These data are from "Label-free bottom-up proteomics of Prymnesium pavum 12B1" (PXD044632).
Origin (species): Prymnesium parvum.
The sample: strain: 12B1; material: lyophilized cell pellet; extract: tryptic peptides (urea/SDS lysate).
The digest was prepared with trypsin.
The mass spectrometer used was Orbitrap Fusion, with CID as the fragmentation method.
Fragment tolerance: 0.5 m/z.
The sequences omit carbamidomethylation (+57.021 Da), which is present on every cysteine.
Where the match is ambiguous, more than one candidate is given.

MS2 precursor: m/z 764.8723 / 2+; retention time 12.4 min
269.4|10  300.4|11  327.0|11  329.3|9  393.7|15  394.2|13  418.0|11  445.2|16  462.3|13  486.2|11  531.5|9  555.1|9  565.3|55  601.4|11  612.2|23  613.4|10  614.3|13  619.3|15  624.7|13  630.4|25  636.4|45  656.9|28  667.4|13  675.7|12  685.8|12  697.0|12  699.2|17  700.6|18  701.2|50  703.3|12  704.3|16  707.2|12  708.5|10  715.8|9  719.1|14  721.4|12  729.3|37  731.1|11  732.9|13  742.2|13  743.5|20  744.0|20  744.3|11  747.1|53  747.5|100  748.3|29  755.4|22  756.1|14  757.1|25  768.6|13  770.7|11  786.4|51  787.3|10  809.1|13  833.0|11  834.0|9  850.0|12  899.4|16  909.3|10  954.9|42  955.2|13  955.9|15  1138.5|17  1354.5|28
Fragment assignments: y4-NH3 = 445.2, y4 = 462.3, b6 = 486.2, y6-H2O = 612.2, y6-H2O isotope = 613.4, y6 = 630.4, y15 2+ = 729.3, b9 = 743.5, precursor-H2O 2+ = 756.1, y7 = 786.4, y7 isotope = 787.3, b10 = 899.4, b13 = 1138.5, b15 = 1354.5
Proposed peptides:
1. AAQSGAAADRPAASER	99%
Modifications: none
Formula: C60H101N23O24
Monoisotopic mass: 1527.7390 Da
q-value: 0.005
Organism: Prymnesium parvum
Measured neutral mass: 1527.730 Da
Stretches of unproven order: A2-A6, A7-D9, P11-A12, S14-E15